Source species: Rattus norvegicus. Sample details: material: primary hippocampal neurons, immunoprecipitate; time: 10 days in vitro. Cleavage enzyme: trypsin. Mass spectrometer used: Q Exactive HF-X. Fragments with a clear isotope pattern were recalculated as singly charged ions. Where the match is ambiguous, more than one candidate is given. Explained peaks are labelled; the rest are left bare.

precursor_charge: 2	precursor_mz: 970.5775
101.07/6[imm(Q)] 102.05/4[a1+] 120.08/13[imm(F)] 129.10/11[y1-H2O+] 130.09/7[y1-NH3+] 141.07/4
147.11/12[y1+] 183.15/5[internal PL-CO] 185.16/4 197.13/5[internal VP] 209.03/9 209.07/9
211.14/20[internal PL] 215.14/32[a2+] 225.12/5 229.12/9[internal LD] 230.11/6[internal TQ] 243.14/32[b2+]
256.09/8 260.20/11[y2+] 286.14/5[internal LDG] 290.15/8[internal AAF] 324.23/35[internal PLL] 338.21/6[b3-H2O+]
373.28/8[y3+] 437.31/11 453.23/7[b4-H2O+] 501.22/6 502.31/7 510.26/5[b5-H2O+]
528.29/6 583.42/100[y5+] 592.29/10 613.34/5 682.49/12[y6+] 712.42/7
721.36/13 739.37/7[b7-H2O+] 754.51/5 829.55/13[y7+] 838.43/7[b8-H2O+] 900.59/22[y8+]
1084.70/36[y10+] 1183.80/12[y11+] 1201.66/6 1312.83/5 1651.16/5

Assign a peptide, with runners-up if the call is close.
ELLDGTQVLAAFVPLLLK
Reliability: very high
Lower-ranked matches: none